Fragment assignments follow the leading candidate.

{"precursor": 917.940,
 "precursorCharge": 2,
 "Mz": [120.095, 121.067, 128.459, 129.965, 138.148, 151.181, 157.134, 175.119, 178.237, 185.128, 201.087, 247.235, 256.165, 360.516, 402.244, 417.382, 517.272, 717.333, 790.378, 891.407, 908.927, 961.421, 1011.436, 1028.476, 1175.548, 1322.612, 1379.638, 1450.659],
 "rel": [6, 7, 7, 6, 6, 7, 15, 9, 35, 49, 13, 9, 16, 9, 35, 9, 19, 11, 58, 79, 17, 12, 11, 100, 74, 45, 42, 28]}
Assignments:
a2: 157.134
y1: 175.119
b2: 185.128
internal AE: 201.087
b3: 256.165
y3: 402.244
y4: 517.272
b14++: 717.333
y7: 790.378
y8: 891.407
prec-H2O++: 908.927
y9-NH3: 1011.436
y9: 1028.476
y10: 1175.548
y11: 1322.612
y12: 1379.638
y13: 1450.659
Hits:
#1 ALAEAGFFHTGTDDQVR, 99%
PTMs: none; Elemental formula: C80H119N23O27; Intensity explained: 85%; Bonds covered: 12 of 16; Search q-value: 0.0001; Neutral mass: 1833.865 Da

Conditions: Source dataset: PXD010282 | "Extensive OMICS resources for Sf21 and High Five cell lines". The study's record names Spodoptera frugiperda and Trichoplusia ni. The proteins had been digested by trypsin. Charge deconvolution was applied to those fragments whose charge was readable.